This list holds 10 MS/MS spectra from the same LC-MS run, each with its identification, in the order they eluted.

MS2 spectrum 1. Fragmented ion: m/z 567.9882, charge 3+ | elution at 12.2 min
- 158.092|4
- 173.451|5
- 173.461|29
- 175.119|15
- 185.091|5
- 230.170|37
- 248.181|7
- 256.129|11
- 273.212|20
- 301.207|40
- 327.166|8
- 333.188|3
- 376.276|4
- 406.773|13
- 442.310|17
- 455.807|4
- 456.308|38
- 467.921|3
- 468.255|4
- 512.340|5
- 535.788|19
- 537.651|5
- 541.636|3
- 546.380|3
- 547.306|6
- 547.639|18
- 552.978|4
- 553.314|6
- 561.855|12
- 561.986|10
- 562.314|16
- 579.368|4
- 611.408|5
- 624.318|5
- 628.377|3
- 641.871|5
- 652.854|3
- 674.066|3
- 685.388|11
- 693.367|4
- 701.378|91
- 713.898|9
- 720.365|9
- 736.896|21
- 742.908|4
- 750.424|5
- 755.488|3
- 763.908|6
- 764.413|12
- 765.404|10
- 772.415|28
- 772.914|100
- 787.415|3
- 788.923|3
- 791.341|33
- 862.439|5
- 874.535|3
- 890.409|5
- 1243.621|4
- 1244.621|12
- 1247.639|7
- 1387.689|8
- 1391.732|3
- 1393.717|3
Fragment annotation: 701.378 -> y11^2 | 301.207 -> b1 | 456.308 -> b5^2 | 230.170 -> cleaved tag | 791.341 -> y7 | 273.212 -> a1 | 562.314 -> prec-NH3^3 | 175.119 -> y1 | 406.773 -> b4^2 | 561.855 -> b7^2 | 685.388 -> b9^2 | 561.986 -> prec-H2O^3 | 713.898 -> b10^2 | 890.409 -> y8 | 641.871 -> b8^2 | 512.340 -> internal-PGK[+229.1629] | 611.408 -> internal-PGK[+229.1629]V | 468.255 -> y11^3+i | 158.092 -> y1-NH3 | 467.921 -> y11^3 | 333.188 -> y3 | 652.854 -> y10^2
Match: [+229.1629]-APGK[+229.1629]VPNC[+57.0215]SGTR
How sure: 99%
Competing matches: none close
Mass error: +1.8 ppm
Protein's organism: Homo sapiens
Order not fixed by the main ion series: G3-K4, P6-N7

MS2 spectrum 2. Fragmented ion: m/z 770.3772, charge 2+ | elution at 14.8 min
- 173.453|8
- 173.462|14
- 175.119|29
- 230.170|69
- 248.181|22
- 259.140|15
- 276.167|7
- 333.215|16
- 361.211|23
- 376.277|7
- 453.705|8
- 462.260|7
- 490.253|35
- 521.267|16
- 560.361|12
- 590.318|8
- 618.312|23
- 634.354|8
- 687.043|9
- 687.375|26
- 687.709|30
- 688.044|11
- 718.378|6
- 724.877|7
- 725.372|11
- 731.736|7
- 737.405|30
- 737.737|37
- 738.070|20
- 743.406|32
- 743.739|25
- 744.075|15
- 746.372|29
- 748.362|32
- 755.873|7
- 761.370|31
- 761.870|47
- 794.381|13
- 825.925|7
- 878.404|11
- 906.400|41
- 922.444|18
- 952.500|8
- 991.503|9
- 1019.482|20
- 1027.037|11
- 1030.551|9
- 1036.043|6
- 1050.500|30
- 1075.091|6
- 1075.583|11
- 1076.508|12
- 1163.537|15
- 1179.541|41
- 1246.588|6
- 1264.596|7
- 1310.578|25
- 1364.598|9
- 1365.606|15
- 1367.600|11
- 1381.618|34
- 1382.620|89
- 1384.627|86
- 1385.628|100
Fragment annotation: 230.170 -> cleaved tag | 761.870 -> prec-NH3^2 | 1179.541 -> y10 | 906.400 -> b5 | 490.253 -> b2 | 761.370 -> prec-H2O^2 | 1050.500 -> y9 | 746.372 -> b4 | 175.119 -> y1 | 361.211 -> b1 | 618.312 -> b3 | 1019.482 -> b6 | 922.444 -> y8 | 333.215 -> a1 | 521.267 -> y5 | 1163.537 -> b8 | 259.140 -> y2-NH3 | 794.381 -> y7 | 1076.508 -> b7 | 878.404 -> a5 | 634.354 -> y6 | 590.318 -> a3 | 1264.596 -> b9 | 462.260 -> a2 | 276.167 -> y2 | 718.378 -> a4 | 1246.588 -> b9-H2O
Match: [+229.1629]-MEQQC[+57.0215]IGSTTR
How sure: 99%
Competing matches: none close
Mass error: +0.9 ppm
Protein's organism: Homo sapiens
Order not fixed by the main ion series: none

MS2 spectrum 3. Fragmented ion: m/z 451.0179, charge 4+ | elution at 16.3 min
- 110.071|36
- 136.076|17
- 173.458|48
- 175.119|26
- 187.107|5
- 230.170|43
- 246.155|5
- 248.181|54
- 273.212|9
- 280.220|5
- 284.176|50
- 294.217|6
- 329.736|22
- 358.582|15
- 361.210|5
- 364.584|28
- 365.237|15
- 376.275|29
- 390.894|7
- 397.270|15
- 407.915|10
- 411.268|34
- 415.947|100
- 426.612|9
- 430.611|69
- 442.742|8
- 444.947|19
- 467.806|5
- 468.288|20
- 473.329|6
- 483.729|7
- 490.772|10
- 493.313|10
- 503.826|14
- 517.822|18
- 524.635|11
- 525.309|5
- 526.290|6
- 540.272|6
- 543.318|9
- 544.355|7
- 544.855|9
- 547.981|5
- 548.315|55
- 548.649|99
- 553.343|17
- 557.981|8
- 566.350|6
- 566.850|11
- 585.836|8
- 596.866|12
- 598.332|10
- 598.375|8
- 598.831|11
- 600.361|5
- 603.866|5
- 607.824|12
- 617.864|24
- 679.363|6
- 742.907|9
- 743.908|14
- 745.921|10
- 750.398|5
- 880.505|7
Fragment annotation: 230.170 -> cleaved tag | 411.268 -> b3^2 | 376.275 -> y1 | 136.076 -> Y immonium | 607.824 -> y8^2 | 490.772 -> y6^2 | 294.217 -> b1^2 | 526.290 -> y7^2
Match: [+229.1629]-K[+229.1629]YAM[+15.9949]EQSIK[+229.1629]
How sure: 90%
Competing matches: none close
Mass error: +0.1 ppm
Protein's organism: Homo sapiens
Order not fixed by the main ion series: M4-I8

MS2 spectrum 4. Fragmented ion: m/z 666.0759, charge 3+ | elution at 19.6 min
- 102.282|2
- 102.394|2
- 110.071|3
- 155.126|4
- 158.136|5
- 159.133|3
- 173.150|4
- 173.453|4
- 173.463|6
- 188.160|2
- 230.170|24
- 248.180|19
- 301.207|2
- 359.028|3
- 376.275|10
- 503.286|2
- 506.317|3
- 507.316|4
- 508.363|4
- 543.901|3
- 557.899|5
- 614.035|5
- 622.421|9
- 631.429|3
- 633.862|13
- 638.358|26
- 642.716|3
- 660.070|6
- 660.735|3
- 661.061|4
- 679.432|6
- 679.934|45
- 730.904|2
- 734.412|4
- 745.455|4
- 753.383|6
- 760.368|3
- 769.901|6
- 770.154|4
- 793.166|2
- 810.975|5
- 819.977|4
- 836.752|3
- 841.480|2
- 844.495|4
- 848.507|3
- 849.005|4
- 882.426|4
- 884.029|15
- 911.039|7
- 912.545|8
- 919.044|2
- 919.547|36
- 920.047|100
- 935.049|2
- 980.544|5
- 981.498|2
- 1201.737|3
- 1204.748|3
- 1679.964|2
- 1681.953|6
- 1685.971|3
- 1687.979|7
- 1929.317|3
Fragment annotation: 679.934 -> b6^2 | 638.358 -> y3 | 230.170 -> cleaved tag | 376.275 -> y1 | 622.421 -> b5^2 | 660.070 -> prec-H2O^3 | 753.383 -> y4 | 557.899 -> b4^2 | 810.975 -> b8^2 | 882.426 -> y5 | 508.363 -> b3^2 | 849.005 -> y8^2+i | 745.455 -> b7^2 | 507.316 -> y2 | 848.507 -> y8^2 | 301.207 -> b1 | 981.498 -> y6
Match: [+229.1629]-AK[+229.1629]K[+229.1629]VEDMMK[+229.1629]
How sure: 99%
Competing matches: none close
Mass error: +1.3 ppm
Protein's organism: Homo sapiens
Order not fixed by the main ion series: none

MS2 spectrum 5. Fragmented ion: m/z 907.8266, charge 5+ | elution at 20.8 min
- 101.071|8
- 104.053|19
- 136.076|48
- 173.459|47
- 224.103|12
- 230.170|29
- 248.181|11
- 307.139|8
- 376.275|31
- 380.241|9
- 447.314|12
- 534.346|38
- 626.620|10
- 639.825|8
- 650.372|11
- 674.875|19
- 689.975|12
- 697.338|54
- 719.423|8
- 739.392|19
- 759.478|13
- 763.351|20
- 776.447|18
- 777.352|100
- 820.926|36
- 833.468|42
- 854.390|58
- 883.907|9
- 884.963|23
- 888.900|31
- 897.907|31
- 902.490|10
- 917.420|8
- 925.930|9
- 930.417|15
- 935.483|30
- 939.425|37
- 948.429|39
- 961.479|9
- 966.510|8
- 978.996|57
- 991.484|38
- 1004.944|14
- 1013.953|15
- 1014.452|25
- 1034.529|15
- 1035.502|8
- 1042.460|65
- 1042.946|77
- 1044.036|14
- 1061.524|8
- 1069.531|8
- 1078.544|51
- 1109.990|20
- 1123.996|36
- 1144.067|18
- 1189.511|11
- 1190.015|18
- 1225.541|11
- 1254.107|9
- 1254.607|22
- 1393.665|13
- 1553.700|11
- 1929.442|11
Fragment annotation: 777.352 -> b9^2 | 1042.460 -> b15^2 | 854.390 -> b11^2 | 697.338 -> b8^2 | 136.076 -> Y immonium | 833.468 -> y7 | 948.429 -> b13^2 | 534.346 -> y3 | 939.425 -> b13-H2O^2 | 1123.996 -> b16^2 | 888.900 -> b12-H2O^2 | 897.907 -> b12^2 | 376.275 -> y1 | 230.170 -> cleaved tag | 1014.452 -> b14^2+i | 104.053 -> M immonium | 1190.015 -> b17^2+i | 776.447 -> y6 | 1013.953 -> b14^2 | 1044.036 -> y15^2 | 1004.944 -> b14-H2O^2 | 759.478 -> b3 | 1393.665 -> b8 | 447.314 -> y2 | 1553.700 -> b9 | 1189.511 -> b17^2 | 650.372 -> internal-YEK[+229.1629] | 380.241 -> b3^2 | 639.825 -> b7^2 | 101.071 -> Q immonium | 719.423 -> y5
Match: [+229.1629]-GK[+229.1629]DTC[+57.0215]EEDC[+57.0215]PGSTMGYMAQSTQYEK[+229.1629]C[+57.0215]GGGQSAK[+229.1629]
How sure: 99%
Competing matches: none close
Mass error: -0.5 ppm
Protein's organism: Homo sapiens
Order not fixed by the main ion series: G1-D3, T4-E7, P10-G11, Q19-C26, G29-Q30

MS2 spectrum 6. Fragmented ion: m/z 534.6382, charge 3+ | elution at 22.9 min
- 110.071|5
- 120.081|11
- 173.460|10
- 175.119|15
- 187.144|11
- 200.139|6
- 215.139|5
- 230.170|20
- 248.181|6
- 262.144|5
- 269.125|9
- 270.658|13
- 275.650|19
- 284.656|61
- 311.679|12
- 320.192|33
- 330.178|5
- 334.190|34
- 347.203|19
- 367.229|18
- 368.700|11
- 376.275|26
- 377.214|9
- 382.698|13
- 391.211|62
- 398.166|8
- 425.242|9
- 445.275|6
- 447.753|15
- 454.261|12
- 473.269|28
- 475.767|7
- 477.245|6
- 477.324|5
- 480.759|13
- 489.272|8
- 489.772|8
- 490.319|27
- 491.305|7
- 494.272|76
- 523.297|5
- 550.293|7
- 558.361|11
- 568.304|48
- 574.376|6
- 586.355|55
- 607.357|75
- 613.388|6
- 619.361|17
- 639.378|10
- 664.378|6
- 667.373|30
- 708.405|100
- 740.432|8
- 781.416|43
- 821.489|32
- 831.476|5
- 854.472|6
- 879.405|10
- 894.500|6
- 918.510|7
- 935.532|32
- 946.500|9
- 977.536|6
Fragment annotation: 708.405 -> y6 | 494.272 -> y4 | 607.357 -> y5 | 391.211 -> b5^2 | 284.656 -> b3^2 | 568.304 -> b3 | 781.416 -> b5 | 334.190 -> b4^2 | 821.489 -> y7 | 935.532 -> y8 | 667.373 -> b4 | 230.170 -> cleaved tag | 275.650 -> b3-H2O^2 | 347.203 -> y3 | 367.229 -> b1 | 175.119 -> y1 | 447.753 -> b6^2 | 382.698 -> b5-NH3^2 | 454.261 -> b2 | 120.081 -> F immonium | 187.144 -> internal-LT-CO | 639.378 -> a4 | 489.772 -> b7-H2O^2+i | 489.272 -> b7-H2O^2 | 550.293 -> b3-H2O | 918.510 -> y8-NH3 | 894.500 -> b6 | 477.245 -> y4-NH3 | 977.536 -> b7-H2O | 330.178 -> y3-NH3 | 110.071 -> H immonium | 215.139 -> internal-LT
Match: [+229.1629]-HSNVNLTIFTAR
How sure: 99%
Competing matches: none close
Mass error: +2.5 ppm
Order not fixed by the main ion series: T10-A11
Likely also present: [+229.1629]-GWIPGNEENK[+229.1629] [z=3] - 376.275 -> y1 | 473.269 -> b2 | 490.319 -> y2 | 586.355 -> b3 | 619.361 -> y3 | 740.432 -> b5 | 854.472 -> b6

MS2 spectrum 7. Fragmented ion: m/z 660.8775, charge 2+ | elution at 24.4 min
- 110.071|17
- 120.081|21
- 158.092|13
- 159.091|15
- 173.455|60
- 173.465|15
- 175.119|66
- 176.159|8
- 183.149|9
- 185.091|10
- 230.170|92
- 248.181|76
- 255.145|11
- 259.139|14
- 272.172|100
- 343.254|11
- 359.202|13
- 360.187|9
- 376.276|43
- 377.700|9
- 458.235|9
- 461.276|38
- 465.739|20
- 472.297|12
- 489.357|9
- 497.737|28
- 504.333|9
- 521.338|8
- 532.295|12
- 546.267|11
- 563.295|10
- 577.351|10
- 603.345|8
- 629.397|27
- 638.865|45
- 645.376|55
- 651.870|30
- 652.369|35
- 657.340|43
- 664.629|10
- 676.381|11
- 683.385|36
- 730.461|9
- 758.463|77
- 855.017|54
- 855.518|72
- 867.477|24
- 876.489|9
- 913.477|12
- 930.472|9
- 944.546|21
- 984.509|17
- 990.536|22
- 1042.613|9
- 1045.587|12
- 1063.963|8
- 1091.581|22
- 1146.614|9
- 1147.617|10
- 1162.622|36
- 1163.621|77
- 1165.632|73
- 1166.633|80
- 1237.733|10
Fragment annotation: 230.170 -> cleaved tag | 758.463 -> b5 | 175.119 -> y1 | 645.376 -> b4 | 652.369 -> prec-NH3^2 | 651.870 -> prec-H2O^2 | 990.536 -> y8 | 944.546 -> b6 | 159.091 -> W immonium | 259.139 -> y2-NH3 | 158.092 -> y1-NH3 | 359.202 -> y3-H2O | 1045.587 -> b7 | 532.295 -> b3 | 676.381 -> y5 | 546.267 -> y4-NH3 | 563.295 -> y4 | 876.489 -> y7 | 360.187 -> y3-NH3 | 730.461 -> a5
Match: [+229.1629]-TNSLIWTTR
How sure: 99%
Competing matches: none close
Mass error: +0.3 ppm
Protein's organism: Homo sapiens
Order not fixed by the main ion series: none

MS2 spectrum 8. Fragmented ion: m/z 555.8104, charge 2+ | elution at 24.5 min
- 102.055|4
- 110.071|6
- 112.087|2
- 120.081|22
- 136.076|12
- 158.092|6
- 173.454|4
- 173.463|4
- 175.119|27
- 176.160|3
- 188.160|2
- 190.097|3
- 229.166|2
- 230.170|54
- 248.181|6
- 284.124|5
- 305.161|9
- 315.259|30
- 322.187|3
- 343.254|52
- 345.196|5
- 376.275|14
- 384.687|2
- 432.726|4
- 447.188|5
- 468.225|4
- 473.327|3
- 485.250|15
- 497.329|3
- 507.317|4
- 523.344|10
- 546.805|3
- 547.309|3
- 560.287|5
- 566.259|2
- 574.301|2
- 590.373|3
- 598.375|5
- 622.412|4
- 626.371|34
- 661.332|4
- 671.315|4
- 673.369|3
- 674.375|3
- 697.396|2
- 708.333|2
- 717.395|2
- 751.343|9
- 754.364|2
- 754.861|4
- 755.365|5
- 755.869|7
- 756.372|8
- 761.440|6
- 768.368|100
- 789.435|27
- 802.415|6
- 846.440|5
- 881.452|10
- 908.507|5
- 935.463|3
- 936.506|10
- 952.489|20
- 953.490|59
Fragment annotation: 768.368 -> y6 | 230.170 -> cleaved tag | 343.254 -> b1 | 626.371 -> b4 | 315.259 -> a1 | 789.435 -> b5 | 175.119 -> y1 | 120.081 -> F immonium | 485.250 -> y3 | 136.076 -> Y immonium | 936.506 -> b6 | 305.161 -> y2-NH3 | 751.343 -> y6-NH3 | 761.440 -> a5 | 158.092 -> y1-NH3 | 284.124 -> internal-PGE | 908.507 -> a6 | 447.188 -> internal-PGEY | 598.375 -> a4 | 102.055 -> E immonium | 671.315 -> y5 | 468.225 -> y3-NH3 | 497.329 -> b3 | 547.309 -> prec-H2O^2+i | 546.805 -> prec-H2O^2 | 322.187 -> y2 | 112.087 -> R-NH3 immonium | 384.687 -> y6^2
Match: [+229.1629]-LPGEYFR
How sure: 99%
Competing matches: none close
Mass error: -0.9 ppm
Protein's organism: Homo sapiens
Order not fixed by the main ion series: none

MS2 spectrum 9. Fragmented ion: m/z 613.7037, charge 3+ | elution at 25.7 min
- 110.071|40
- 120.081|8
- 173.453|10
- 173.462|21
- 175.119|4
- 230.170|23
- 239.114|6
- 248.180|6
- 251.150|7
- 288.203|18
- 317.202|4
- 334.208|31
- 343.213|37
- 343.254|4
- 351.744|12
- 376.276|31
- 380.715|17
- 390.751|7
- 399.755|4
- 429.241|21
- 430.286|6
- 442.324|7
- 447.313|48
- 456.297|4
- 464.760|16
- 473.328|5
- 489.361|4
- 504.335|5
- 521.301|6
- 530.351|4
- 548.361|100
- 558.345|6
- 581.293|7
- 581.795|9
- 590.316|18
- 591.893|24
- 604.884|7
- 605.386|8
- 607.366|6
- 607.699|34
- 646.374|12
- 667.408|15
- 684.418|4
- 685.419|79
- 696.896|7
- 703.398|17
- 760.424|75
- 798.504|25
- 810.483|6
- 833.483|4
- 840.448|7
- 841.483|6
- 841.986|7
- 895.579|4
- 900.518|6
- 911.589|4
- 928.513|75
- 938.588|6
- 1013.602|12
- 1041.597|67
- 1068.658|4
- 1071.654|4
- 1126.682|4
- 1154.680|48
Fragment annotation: 548.361 -> y3 | 685.419 -> y4 | 760.424 -> b5 | 928.513 -> b7 | 1041.597 -> b8 | 447.313 -> y2 | 1154.680 -> b9 | 110.071 -> H immonium | 343.213 -> y4^2 | 607.699 -> prec-H2O^3 | 334.208 -> y4-H2O^2 | 376.276 -> y1 | 798.504 -> y5 | 230.170 -> cleaved tag | 590.316 -> b3 | 703.398 -> b4 | 667.408 -> y4-H2O | 1013.602 -> a8 | 646.374 -> b10^2 | 696.896 -> b11^2 | 251.150 -> internal-IH | 390.751 -> y5-H2O^2 | 430.286 -> b2 | 900.518 -> a7 | 239.114 -> internal-HT | 911.589 -> y6 | 530.351 -> y3-H2O | 317.202 -> b1 | 399.755 -> y5^2 | 456.297 -> y6^2 | 1126.682 -> a9
Match: [+229.1629]-SLC[+57.0215]LGPALIHTAK[+229.1629]
How sure: 99%
Competing matches: none close
Mass error: +2.1 ppm
Protein's organism: Homo sapiens
Order not fixed by the main ion series: P6-A7

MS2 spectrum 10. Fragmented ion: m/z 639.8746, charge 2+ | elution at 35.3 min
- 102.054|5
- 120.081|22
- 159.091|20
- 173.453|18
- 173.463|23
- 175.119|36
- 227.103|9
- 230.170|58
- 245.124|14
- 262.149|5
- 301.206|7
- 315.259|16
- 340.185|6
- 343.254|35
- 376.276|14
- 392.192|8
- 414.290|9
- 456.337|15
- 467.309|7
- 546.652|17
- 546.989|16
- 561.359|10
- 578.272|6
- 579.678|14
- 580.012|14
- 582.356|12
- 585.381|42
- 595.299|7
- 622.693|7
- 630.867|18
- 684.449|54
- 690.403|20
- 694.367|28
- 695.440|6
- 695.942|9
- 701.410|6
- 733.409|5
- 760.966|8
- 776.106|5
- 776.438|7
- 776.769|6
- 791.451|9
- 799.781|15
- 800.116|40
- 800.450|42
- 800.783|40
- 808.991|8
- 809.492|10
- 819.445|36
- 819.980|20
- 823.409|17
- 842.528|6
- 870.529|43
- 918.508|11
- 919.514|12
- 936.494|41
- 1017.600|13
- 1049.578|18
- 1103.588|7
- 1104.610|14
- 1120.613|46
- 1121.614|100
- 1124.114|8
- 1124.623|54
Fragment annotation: 230.170 -> cleaved tag | 684.449 -> b4 | 870.529 -> b5 | 585.381 -> b3 | 936.494 -> y7 | 175.119 -> y1 | 343.254 -> b1 | 694.367 -> y5 | 120.081 -> F immonium | 159.091 -> W immonium | 630.867 -> prec-H2O^2 | 823.409 -> y6 | 315.259 -> a1 | 456.337 -> b2 | 245.124 -> y2-NH3 | 1017.600 -> b6 | 392.192 -> y3-NH3 | 595.299 -> y4 | 842.528 -> a5 | 578.272 -> y4-NH3 | 102.054 -> E immonium | 262.149 -> y2
Match: [+229.1629]-LLEVWFSR
How sure: 99%
Competing matches: none close
Mass error: +0.9 ppm
Protein's organism: Homo sapiens
Order not fixed by the main ion series: none

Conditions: The analysed material came from Homo sapiens. Experimental condition: material: sperm from semen; clinical group: normal. Digestion enzyme: trypsin. Spectra were recorded on Orbitrap Fusion using HCD fragmentation.